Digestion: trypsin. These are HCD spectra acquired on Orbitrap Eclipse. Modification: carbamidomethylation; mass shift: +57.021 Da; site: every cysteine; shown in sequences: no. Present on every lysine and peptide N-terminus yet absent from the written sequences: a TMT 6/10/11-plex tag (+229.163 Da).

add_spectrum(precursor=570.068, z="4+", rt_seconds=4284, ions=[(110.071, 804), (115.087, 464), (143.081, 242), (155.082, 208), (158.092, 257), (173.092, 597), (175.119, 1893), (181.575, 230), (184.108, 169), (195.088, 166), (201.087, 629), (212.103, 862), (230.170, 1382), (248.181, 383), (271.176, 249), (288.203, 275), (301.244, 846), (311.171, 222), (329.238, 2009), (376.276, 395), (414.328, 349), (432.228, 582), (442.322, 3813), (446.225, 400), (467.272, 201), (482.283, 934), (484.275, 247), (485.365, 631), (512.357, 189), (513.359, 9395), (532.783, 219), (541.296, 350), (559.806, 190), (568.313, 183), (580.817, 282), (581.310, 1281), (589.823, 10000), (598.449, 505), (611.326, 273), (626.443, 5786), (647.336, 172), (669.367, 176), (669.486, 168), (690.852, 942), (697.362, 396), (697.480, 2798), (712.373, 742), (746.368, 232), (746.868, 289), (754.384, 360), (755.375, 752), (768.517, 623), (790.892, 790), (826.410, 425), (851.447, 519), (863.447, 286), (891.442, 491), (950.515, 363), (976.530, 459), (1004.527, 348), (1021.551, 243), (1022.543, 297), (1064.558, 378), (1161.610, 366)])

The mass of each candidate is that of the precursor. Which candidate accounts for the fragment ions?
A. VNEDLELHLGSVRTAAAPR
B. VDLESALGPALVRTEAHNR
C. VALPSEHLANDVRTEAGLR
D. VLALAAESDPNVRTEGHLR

The peptide is VLALAAESDPNVRTEGHLR (D). Count of matched b and y ions: 3 for A, 2 for B, 5 for C and 19 for D.

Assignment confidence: firm, 99%
What each peak is:
110.071  imm. H
115.087  internal AA-CO
143.081  internal AA
158.092  y(1)-NH3
173.092  internal AE-CO
175.119  y(1)
184.108  internal PN-CO
195.088  internal GH
201.087  internal AE
212.103  internal PN
230.170  cleaved tag
271.176  y(2)-NH3
288.203  y(2)
301.244  a(1)
311.171  internal PNV
329.238  b(1)
414.328  a(2)
442.322  b(2)
467.272  internal PNVR
482.283  y(4)
484.275  y(8)^2+
485.365  a(3)
513.359  b(3)
532.783  y(9)-NH3^2+
541.296  y(9)^2+
580.817  y(10)-H2O^2+
581.310  y(10)-NH3^2+
589.823  y(10)^2+
598.449  a(4)
611.326  y(5)
626.443  b(4)
647.336  y(11)^2+
669.486  a(5)
690.852  y(12)^2+
697.362  internal PNVRTE
697.480  b(5)
712.373  y(6)
746.368  y(13)-H2O^2+
746.868  y(13)-H2O^2+ isotope
755.375  y(13)^2+
768.517  b(6)
790.892  y(14)^2+
826.410  y(15)^2+
851.447  y(7)-NH3
950.515  y(8)-NH3
1064.558  y(9)-NH3
1161.610  y(10)-NH3